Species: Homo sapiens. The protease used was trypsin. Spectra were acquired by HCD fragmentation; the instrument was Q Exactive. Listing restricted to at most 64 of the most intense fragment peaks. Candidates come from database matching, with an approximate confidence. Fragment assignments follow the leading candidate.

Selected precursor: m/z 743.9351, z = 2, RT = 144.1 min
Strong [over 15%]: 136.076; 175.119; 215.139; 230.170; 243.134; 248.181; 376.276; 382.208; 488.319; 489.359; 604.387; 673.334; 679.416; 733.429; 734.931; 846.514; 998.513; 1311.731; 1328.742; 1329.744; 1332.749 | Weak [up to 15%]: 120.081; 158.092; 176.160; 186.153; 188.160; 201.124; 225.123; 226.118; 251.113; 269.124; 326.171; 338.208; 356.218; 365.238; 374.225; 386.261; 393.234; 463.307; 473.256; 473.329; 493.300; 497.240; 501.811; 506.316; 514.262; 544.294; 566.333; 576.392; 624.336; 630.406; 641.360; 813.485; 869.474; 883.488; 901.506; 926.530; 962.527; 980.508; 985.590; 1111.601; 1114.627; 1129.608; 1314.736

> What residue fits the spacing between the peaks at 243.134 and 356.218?
It works out to 113.084, which fits leucine or isoleucine (L/I) (residue mass 113.084).

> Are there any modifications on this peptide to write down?
Yes, specifically a TMT 6/10/11-plex tag on K10.

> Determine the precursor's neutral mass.
1485.856 Da, calculated as (m/z − 1.00728) × 2.

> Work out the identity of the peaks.
376.28 = y1 +K[TMT6plex], 489.36 = y2 +L, 604.39 = y3 +D, 733.43 = y4 +E, 846.51 = y5 +L, 501.81 = y6++ +R, 566.33 = y7++ +E, 679.42 = y9++ +LI, 243.13 = b2 +EL, 356.22 = b3 +I, 641.36 = b5 +ER, 883.49 = b7 +LE, 998.51 = b8 +D, 1111.60 = b9 +L, 985.59 = y6-NH3, 493.30 = y6-NH3++, 1114.63 = y7-NH3, 225.12 = b2-H2O, 338.21 = b3-H2O, 624.34 = b5-NH3, 980.51 = b8-H2O, 215.14 = a2, 734.93 = precursor-H2O++, 514.26 = internal RLED, 230.17 = tag ion

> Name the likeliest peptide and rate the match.
ELIERLEDLK[TMT6plex]
Confidence: secure, 99%

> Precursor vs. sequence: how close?
That is an error of -3.3 ppm, since the calculated m/z is 743.9376.